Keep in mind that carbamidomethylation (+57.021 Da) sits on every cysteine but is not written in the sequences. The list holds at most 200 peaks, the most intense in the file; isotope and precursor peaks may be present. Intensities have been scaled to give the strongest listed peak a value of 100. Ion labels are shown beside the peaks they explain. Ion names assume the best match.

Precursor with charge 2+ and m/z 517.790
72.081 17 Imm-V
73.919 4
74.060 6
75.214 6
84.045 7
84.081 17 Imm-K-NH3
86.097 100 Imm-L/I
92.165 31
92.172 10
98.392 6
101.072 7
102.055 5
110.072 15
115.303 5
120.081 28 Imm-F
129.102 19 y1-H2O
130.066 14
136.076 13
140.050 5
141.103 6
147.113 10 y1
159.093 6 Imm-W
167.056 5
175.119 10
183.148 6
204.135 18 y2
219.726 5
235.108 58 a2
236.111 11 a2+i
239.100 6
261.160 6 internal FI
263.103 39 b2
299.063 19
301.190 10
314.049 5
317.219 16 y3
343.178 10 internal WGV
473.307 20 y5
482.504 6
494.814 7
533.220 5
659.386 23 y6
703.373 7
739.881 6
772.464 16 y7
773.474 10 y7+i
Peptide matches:
- DFIWGVIGK (confidence 99%)
Modified residues: none
Calculated monoisotopic mass: 1033.5597 Da
Share of listed intensity explained: 64%
Cleavages seen: 6 of 8
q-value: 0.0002
Observed mass: 1033.565 Da
Residues the ladder does not order: D1-F2, G5-V6

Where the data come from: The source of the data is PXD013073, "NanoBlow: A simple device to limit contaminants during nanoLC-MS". The biological material was derived from Mus musculus. Sample details: material: brain tryptic digest; dose: 100 ng peptide injected. Cleaved with trypsin. Instrument = Q Exactive; fragmentation = HCD.